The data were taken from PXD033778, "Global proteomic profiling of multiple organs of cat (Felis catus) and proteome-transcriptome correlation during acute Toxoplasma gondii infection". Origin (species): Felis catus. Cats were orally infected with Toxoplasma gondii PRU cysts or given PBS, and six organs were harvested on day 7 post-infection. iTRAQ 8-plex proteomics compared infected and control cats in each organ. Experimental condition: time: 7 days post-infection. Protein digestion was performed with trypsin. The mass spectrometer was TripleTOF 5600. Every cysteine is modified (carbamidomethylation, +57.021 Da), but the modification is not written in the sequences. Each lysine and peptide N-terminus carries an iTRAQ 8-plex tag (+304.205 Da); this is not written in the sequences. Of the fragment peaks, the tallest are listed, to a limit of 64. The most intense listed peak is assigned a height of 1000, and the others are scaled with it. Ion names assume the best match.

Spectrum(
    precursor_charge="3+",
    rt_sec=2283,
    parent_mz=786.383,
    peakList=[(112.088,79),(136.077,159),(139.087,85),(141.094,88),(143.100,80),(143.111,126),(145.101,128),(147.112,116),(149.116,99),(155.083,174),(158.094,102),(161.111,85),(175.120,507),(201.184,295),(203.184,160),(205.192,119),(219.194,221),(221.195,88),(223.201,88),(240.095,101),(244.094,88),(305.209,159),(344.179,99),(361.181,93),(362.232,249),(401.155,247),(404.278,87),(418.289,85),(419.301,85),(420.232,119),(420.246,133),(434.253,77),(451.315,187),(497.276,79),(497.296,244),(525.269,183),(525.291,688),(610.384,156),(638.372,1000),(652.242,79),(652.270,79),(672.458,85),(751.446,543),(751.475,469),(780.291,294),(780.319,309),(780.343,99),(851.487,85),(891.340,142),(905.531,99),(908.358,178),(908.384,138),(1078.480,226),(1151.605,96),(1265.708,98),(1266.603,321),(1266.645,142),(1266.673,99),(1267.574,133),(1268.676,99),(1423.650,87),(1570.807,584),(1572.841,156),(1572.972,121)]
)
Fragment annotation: 175.120 -> y1+, 361.181 -> y3+, 652.242 -> y5+, 780.319 -> y7+, 908.358 -> y8+, 1078.480 -> y10+, 362.232 -> b1+, 525.291 -> b2+, 638.372 -> b3+, 751.475 -> b4+, 905.531 -> b6+, 1151.605 -> b8+, 158.094 -> y1-NH3+, 891.340 -> y8-NH3+, 652.270 -> y12-H2O++, 497.296 -> a2+, 610.384 -> a3+, 155.083 -> internal-PG, 244.094 -> internal-DQ, 136.077 -> imm Y, 305.209 -> intact tag
Best hit: GYIIPGMDQGLQGACMGER
Estimated confidence: confident, 99%
Modified residues: only the fixed ones
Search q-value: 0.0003
Precursor neutral mass: 2356.127 Da
Residues whose order the peaks leave open: P5-G6, M7-D8, G10-L11, G13-A14, C15-M16, G17-E18